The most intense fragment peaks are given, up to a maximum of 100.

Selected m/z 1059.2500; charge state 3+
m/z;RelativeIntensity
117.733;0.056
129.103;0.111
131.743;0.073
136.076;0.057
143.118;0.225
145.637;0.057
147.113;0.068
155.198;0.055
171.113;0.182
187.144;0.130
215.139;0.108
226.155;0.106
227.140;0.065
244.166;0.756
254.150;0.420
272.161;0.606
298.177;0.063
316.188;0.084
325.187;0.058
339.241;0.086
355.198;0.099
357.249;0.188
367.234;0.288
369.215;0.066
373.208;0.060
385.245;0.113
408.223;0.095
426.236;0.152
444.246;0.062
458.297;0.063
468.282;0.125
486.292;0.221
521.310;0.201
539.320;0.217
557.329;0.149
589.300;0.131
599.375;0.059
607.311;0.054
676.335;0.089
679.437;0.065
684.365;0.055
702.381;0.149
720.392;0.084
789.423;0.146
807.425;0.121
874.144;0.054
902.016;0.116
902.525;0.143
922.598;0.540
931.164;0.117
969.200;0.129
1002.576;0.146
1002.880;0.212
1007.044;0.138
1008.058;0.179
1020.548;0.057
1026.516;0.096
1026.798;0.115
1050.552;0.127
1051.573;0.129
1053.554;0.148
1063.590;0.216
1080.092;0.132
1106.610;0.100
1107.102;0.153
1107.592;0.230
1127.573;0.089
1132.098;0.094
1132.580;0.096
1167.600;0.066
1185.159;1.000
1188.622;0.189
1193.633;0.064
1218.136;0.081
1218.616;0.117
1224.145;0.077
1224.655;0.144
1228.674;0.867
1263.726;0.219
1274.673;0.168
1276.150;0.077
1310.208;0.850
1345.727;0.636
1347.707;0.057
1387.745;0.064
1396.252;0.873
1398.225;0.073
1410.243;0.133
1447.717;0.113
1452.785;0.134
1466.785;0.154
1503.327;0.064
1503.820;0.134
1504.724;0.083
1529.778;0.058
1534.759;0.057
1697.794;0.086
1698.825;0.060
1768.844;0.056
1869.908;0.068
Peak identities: 1185.159 = y22++, 1396.252 = y26++, 1228.674 = y23++, 1310.208 = y24++, 244.166 = y2+, 1345.727 = b26++, 272.161 = b3+, 922.598 = y8+, 254.150 = b3-H2O+, 367.234 = b4-H2O+, 143.118 = a2+, 486.292 = b5+, 1263.726 = y11+, 539.320 = b6-H2O+, 357.249 = y3+, 171.113 = b2+, 1008.058 = y18++, 1466.785 = b28++, 426.236 = internal-AKPE, 702.381 = b7-H2O+, 557.329 = b6+, 789.423 = b8-H2O+, 902.525 = y16++ iso1, 1452.785 = y27++, 1503.820 = y28++ iso1, 1410.243 = b27++, 1080.092 = y20++, 187.144 = internal-IT-CO, 1051.573 = y19++, 468.282 = b5-H2O+, 807.425 = b8+, 902.016 = y16++, 385.245 = b4+, 129.103 = y1-H2O+, 215.139 = internal-IT, 226.155 = y2-H2O+, 355.198 = internal-KPE, 1127.573 = b22++, 339.241 = y3-H2O+, 720.392 = b7+, 316.188 = internal-TIT, 147.113 = y1+, 679.437 = internal-PLLLEI, 227.140 = y2-NH3+, 1387.745 = y26-NH3++, 1503.327 = y28++, 298.177 = internal-SPL, 458.297 = a5+, 599.375 = y5+, 1529.778 = b15+, 136.076 = Y immonium
Proposed sequence: GITITAYSPLGSPDRPSAKPEDPLLLEIPK (near certain, 99%)
PTMs: none | Formula: C144H235N35O45 | Error: +3.3 ppm | Share of listed intensity explained: 70% | Backbone bonds with an ion: 19 of 29 | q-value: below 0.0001 | Species: Mus musculus | Observed mass: 3174.728 Da | Order not fixed by the main ion series: G1-I2, P9-L10, P13-D14, P16-K19, P20-D22, P23-L25

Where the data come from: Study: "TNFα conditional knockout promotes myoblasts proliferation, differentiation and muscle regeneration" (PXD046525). The sample was taken from Mus musculus. Sample conditions: material: primary myoblasts; genotype: floxed control (Tnf flox); time: 2 days differentiation; extract: cytoplasmic protein fraction. Protease: trypsin. The fragmentation method was HCD, and the measurements were made on Orbitrap Exploris 480.